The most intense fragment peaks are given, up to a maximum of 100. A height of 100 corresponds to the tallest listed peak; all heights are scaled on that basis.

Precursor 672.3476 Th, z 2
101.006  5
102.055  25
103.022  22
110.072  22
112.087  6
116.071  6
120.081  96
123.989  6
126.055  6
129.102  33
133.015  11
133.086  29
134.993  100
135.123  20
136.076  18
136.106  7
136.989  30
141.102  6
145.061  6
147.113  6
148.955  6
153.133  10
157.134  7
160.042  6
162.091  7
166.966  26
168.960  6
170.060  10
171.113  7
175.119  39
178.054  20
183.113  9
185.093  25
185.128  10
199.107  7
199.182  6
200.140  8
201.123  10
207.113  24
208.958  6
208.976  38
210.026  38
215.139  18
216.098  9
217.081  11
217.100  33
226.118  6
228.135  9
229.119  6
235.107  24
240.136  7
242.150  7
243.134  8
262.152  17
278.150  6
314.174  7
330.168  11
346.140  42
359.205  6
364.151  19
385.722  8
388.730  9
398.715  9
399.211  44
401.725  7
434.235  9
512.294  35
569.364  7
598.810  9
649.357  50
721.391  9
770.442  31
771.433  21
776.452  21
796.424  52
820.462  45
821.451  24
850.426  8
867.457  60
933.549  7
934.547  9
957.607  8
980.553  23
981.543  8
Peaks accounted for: 102.055 Imm-E, 110.072 Imm-H, 112.087 Imm-R-NH3, 120.081 Imm-F, 175.119 y(1), 207.113 a(2), 217.100 b(2)-H2O, 235.107 b(2), 262.152 y(2), 314.174 int. ELA, 330.168 int. SEL, 346.140 b(3)-H2O, 364.151 b(3), 398.715 y(6)++, 399.211 y(3), 434.235 y(7)++, 512.294 y(4), 598.810 y(10)++, 649.357 y(5), 796.424 y(6), 850.426 y(7)-NH3, 867.457 y(7), 980.553 y(8)
Best hit: FSELAFHLHSR
Posterior probability: 0.99
Mods: none | Chemical formula: C62H90N18O16 | Monoisotopic mass: 1342.6782 Da | Error: +1.8 ppm | Intensity explained: 43% | Backbone bonds with an ion: 10 of 10 | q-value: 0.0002 | Species: Mus musculus | Neutral mass: 1342.681 Da

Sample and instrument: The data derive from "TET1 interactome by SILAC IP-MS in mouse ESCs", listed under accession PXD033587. The sample was obtained from Mus musculus. Sample conditions: material: embryonic stem cells; silac mix: Tet1 FLAG IP (light) vs empty vector IP (heavy). Proteins were proteolysed with trypsin. Note that the data were acquired on LTQ Orbitrap Velos with HCD fragmentation.